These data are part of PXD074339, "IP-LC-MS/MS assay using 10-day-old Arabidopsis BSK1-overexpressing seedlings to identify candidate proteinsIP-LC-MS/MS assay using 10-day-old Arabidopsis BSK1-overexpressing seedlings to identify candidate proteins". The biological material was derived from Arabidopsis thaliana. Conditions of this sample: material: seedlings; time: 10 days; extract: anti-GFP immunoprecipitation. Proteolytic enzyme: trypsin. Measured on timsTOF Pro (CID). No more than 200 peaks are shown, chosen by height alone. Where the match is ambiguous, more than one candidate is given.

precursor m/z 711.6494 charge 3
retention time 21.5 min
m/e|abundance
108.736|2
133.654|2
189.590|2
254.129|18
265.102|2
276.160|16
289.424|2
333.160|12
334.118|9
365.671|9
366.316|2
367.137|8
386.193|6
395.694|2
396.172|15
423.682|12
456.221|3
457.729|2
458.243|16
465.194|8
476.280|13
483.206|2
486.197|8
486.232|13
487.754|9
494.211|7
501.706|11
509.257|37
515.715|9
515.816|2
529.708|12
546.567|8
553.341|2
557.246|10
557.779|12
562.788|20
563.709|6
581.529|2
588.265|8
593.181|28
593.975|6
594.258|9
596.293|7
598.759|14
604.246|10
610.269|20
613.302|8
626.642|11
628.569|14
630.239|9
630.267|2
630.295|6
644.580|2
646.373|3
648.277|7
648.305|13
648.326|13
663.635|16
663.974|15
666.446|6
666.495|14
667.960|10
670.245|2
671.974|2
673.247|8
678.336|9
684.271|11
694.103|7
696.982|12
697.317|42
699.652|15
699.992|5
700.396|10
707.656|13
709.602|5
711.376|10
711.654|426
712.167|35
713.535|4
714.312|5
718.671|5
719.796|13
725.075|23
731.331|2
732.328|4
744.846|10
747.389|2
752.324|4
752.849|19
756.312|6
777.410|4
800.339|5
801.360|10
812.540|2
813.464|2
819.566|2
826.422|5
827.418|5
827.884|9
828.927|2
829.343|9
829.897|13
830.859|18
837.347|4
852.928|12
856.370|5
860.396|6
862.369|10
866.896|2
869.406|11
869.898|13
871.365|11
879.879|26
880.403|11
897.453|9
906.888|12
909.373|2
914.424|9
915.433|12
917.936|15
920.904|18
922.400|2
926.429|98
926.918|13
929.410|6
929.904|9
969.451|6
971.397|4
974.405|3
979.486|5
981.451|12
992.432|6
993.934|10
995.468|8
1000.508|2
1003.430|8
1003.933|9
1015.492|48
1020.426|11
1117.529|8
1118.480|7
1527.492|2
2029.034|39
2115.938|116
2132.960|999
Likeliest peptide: (cam)-SHNSFTC(cam)QVTHEGDTVEK
Posterior probability: 0.20
Alternatives: SH(cam)NSFTC(cam)QVTHEGDTVEK, 0.15; another sequence or form, 0.65
Neutral mass: 2131.926 Da
Peak assignments, taking the likeliest candidate:
254.129 a2
276.160 y2
396.172 b3
465.194 b4-H2O
476.280 y4
483.206 b4
557.779 y10++
610.269 b10++
613.302 y11-NH3++
630.267 b5
648.326 y6
829.343 b14++
860.396 y15-H2O++
869.406 y15++
871.365 b15-NH3++
879.879 b15++
920.904 b16-NH3++
926.429 y16++
929.410 b16++
929.904 b16++ iso1
993.934 b17++
1015.492 y9
1118.480 b9
2132.960 precursor